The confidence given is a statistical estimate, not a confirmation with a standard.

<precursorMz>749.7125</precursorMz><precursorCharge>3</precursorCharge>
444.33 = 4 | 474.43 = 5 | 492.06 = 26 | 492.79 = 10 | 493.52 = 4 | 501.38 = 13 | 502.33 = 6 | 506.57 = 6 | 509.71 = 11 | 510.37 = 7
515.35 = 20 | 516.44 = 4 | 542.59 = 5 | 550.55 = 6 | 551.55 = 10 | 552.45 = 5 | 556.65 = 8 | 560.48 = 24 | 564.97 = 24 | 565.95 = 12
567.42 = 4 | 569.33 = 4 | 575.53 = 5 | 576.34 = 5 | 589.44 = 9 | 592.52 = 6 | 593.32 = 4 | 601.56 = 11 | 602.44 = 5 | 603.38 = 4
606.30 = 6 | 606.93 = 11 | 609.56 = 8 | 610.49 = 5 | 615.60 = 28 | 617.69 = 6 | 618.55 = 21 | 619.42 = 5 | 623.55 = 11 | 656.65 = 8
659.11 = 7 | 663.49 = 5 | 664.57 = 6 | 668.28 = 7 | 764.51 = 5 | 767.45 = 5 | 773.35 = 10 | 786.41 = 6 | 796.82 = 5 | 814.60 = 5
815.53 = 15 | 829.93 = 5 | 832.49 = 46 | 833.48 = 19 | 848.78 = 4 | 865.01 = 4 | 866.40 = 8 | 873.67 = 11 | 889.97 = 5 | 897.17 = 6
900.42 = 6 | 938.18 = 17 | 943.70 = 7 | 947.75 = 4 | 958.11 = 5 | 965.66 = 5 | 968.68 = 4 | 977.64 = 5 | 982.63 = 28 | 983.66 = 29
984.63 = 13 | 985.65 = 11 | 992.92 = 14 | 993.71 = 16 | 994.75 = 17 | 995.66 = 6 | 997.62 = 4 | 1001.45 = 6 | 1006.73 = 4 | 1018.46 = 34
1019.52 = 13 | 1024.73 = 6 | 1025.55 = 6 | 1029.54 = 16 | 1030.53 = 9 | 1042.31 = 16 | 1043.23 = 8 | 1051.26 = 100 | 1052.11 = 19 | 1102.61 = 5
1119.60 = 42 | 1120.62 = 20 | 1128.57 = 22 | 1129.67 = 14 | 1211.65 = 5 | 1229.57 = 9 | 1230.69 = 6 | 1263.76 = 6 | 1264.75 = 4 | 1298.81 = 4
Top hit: YVVSHSLNEVTWENSELIK
Est. probability: 99%
Elemental formula: C101H155N25O33
Bonds covered: 13 of 18
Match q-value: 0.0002
From protein: Bacterial bifunctional deaminase-reductase C-terminal domain-containing protein (B9G79_16725, A0A1Z3NCA1)
Organism: Bdellovibrio bacteriovorus
Order not shown by the fragments: Y1-V2, V3-L7
Explained peaks:
515.35,b9++
560.48,y9++
564.97,b10++
589.44,y5+
615.60,b11++
773.35,b13++
786.41,b7+
829.93,b14++
832.49,y7+
833.48,y7+ M+1
873.67,b15++
900.42,b8+
938.18,b16++
992.92,y17++
994.75,b17++
1018.46,y8+
1019.52,y8+ M+1
1029.54,b9+
1030.53,b9+ M+1
1051.26,b18++
1119.60,y9+
1120.62,y9+ M+1
1128.57,b10+
1129.67,b10+ M+1
1211.65,b11-H2O+
1229.57,b11+
1230.69,b11+ M+1

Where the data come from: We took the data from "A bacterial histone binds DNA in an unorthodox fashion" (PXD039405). Experimental condition: organism: Bdellovibrio bacteriovorus; material: cells; extract: sucrose gradient top fraction (soluble cytosolic proteins); method: LTQ Orbitrap Velos, CID, 120 min stepped gradient. Proteins were digested with trypsin. Fragmentation = CID. Fragment masses are of low resolution, good to about 0.5 m/z.